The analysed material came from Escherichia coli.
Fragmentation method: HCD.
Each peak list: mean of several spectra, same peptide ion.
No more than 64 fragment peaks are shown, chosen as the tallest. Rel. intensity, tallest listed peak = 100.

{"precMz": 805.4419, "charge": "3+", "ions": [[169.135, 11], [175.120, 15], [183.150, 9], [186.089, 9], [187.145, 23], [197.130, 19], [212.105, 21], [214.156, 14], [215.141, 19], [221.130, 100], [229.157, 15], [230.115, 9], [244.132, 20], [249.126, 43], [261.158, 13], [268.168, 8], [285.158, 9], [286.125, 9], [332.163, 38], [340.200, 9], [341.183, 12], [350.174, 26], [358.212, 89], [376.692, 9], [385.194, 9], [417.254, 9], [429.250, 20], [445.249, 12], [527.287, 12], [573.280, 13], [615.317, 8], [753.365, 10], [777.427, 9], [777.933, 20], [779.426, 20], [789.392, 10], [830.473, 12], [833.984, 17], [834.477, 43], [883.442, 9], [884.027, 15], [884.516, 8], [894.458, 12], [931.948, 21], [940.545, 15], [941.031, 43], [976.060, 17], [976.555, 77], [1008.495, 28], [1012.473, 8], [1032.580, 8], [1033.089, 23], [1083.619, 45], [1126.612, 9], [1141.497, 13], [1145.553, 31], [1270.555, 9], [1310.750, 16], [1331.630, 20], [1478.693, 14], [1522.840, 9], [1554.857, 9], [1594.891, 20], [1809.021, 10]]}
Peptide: TFTIAN(deam)VIADLQRPTMVLAPNK - probable, 85% or TFTIANVIADLQ(deam)RPTMVLAPNK - outside chance, 5%
Same sequence; the site is what is uncertain.
Cleavages seen: 9 of 21
Protein match: UvrABC system protein B (uvrB, P0A8F8)
Residues: 46-67
Marked peaks, taking the likeliest candidate:
- 261.158: y2
- 358.212: y3
- 429.250: y4
- 777.427: y14^2+
- 833.984: y15^2+
- 941.031: y17^2+
- 976.555: y18^2+
- 1033.089: y19^2+
- 1083.619: y20^2+
- 249.126: b2
- 350.174: b3
- 244.132: y2-NH3
- 340.200: y3-H2O
- 341.183: y3-NH3
- 332.163: b3-H2O
- 445.249: b4-H2O
- 221.130: a2
- 187.145: internal-TI-CO
- 197.130: internal-TI-H2O
- 212.105: internal-PN
- 215.141: internal-TI